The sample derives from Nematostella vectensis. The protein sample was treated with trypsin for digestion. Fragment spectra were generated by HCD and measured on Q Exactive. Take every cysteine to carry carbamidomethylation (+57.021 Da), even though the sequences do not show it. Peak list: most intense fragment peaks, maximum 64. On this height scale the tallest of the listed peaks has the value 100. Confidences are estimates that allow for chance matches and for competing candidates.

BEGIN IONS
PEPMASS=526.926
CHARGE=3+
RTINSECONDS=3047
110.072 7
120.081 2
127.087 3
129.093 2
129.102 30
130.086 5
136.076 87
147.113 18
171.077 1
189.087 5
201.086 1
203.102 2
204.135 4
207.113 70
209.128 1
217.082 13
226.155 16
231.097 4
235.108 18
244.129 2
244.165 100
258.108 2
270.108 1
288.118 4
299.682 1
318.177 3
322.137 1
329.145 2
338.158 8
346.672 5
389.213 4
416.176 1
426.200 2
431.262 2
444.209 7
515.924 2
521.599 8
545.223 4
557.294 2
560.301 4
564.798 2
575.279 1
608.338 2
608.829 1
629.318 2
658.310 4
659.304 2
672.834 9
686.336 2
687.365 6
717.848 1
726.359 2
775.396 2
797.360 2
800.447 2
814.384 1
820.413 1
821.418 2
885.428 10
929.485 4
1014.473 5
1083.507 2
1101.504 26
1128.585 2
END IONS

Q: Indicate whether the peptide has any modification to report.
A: No, none.

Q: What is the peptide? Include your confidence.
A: AYSEAQEIAEKDPK (99%)

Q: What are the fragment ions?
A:
ion	m/z
y1	147.113
y2	244.165
y6	687.365
y7	800.447
y8	929.485
y10	1128.585
y10^2	564.798
y11^2	629.318
y12^2	672.834
b2	235.108
b3	322.137
y1-H2O	129.102
y1-NH3	130.086
y2-H2O	226.155
b12-H2O^2	659.304
a2	207.113
internal-SE-CO	189.087
internal-EA	201.086
internal-SE	217.082
internal-KD	244.129
internal-QE	258.108
internal-SEA-H2O	270.108
internal-SEA	288.118
internal-EAQ	329.145
internal-SEAQ	416.176
internal-AEKD	444.209
imm. Y	136.076

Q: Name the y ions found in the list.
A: y1, y2, y6, y7, y8, y10, y11 and y12.

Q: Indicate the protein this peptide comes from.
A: 14-3-3 domain-containing protein (NEMVEDRAFT_v1g184113, A7S0E0), residues 149 to 162.

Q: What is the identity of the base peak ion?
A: The identity of the m/z 244.165 peak is y2: the last 2 residues (PK), charge 1+.